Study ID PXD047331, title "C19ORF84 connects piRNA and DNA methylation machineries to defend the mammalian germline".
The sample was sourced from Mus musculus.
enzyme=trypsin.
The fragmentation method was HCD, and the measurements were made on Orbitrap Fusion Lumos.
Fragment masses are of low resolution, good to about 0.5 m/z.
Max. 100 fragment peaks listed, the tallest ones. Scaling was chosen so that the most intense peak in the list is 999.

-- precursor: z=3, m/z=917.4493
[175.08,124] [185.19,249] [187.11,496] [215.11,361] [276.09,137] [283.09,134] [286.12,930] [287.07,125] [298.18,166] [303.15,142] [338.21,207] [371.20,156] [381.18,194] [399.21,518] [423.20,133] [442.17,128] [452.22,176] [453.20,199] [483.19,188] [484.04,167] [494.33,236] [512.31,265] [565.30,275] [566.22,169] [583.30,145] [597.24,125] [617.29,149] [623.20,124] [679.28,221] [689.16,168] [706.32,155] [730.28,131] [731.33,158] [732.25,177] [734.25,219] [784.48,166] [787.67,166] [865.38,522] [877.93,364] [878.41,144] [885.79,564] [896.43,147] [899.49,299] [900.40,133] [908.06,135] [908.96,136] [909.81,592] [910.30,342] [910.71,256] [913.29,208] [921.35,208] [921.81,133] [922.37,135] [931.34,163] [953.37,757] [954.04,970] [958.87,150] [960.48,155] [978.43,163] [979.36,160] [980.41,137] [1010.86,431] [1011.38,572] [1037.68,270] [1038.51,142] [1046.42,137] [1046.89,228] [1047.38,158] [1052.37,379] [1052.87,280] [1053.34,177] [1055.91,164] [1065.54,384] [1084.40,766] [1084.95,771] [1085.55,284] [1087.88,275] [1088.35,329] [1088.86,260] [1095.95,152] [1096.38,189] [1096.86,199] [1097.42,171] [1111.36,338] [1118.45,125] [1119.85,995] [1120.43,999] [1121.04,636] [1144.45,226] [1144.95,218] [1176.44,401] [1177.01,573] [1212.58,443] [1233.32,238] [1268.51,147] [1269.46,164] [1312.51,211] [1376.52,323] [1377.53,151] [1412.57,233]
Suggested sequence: TLALLAFDSPEESPFGDLLHM[Oxidation]M[Oxidation]QR
Est. probability: 90%
Elemental formula: C121H188N30O39S2
Calculated mass: 2749.3091 Da
Share of listed intensity explained: 34%
Bonds covered: 15 of 23
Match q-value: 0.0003
Source protein: Glucose-induced degradation protein 8 homolog (Gid8, Q9D7M1)
Location: 146-169
Neutral mass: 2749.326 Da
Ions assigned: 175.08 [y1+], 187.11 [a2+], 215.11 [b2+], 286.12 [b3+], 303.15 [y2+], 381.18 [b4-H2O+], 399.21 [b4+], 494.33 [b5-H2O+], 512.31 [b5+], 565.30 [b6-H2O+], 583.30 [b6+], 597.24 [y4+], 730.28 [b7+], 732.25 [y12++], 734.25 [y5+], 909.81 [y15++], 953.37 [y16++], 960.48 [y7+], 1011.38 [y17++], 1084.95 [y18++], 1120.43 [y19++], 1177.01 [y20++], 1233.32 [y21++], 1268.51 [y22++], 1376.52 [y11+], 1377.53 [y11+ isotope]